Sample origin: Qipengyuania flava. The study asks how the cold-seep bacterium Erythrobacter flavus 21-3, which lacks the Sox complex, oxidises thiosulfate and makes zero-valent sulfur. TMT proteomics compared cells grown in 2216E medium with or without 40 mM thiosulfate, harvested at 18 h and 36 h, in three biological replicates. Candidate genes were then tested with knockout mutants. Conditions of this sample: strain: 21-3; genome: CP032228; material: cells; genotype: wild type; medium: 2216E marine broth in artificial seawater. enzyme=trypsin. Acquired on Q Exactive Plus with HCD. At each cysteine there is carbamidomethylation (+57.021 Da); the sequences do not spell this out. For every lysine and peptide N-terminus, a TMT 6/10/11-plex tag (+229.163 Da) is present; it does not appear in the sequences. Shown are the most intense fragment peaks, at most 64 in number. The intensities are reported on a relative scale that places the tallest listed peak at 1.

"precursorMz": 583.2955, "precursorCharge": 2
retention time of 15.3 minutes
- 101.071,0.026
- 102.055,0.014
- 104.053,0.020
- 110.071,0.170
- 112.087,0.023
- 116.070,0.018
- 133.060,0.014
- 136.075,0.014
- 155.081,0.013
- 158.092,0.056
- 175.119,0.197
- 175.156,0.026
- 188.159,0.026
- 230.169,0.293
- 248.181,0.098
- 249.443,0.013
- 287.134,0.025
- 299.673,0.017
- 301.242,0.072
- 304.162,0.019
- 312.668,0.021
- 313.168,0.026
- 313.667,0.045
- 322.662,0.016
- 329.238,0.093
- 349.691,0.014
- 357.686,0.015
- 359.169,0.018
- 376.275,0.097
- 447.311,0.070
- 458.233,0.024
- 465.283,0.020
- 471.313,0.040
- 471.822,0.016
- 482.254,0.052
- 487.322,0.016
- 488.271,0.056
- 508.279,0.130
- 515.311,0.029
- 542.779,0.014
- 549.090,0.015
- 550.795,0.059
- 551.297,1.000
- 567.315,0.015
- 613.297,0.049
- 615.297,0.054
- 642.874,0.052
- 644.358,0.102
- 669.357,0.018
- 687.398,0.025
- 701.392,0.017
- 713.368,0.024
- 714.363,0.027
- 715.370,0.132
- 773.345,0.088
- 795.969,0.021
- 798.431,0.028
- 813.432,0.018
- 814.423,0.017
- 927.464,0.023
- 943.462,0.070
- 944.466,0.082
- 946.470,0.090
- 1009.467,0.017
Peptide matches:
1) VWEAM(+15.99)ER, firm
Theoretical neutral mass: 1164.5800 Da
Cleavages seen: 5 of 6
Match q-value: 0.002
Neutral mass: 1164.576 Da
Order not fixed by the main ion series: A4-M5
Fragment assignments:
102.06	immonium E
104.05	immonium M
112.09	immonium R-NH3
158.09	y1-NH3
175.12	y1
230.17	intact tag
287.13	y2-NH3
301.24	a1
304.16	y2
329.24	b1
458.23	y4-CH4SO
487.32	a2
515.31	b2
551.30	prec-CH4SO²⁺
644.36	b3
798.43	b5-CH4SO